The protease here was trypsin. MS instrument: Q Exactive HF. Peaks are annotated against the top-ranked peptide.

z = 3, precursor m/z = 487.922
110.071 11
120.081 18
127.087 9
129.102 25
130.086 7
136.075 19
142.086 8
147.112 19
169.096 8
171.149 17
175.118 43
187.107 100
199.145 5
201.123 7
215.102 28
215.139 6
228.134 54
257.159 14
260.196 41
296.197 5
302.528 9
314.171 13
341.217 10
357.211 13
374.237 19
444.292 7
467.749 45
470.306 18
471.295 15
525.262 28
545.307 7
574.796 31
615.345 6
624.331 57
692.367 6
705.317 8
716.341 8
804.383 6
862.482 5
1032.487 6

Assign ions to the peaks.
175.118 is y1, 467.749 is y6^2, 525.262 is y7^2, 574.796 is y8^2, 624.331 is y9^2, 215.102 is b2, 314.171 is b3, 705.317 is y4-NH3, 804.383 is y5-NH3, 1032.487 is y7-NH3, 187.107 is a2, 171.149 is internal-VV-CO, 199.145 is internal-VV, 136.075 is imm. Y

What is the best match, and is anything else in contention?
* DVVVDLVC(+125.05)YRR (99%)

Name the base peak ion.
The peak at m/z 187.107 belongs to a2, i.e. the first 2 residues (DV), charge 1+, minus CO.

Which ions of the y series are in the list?
y1, y6, y7, y8 and y9.

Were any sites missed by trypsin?
No cut occurred after R10, so the count is 1.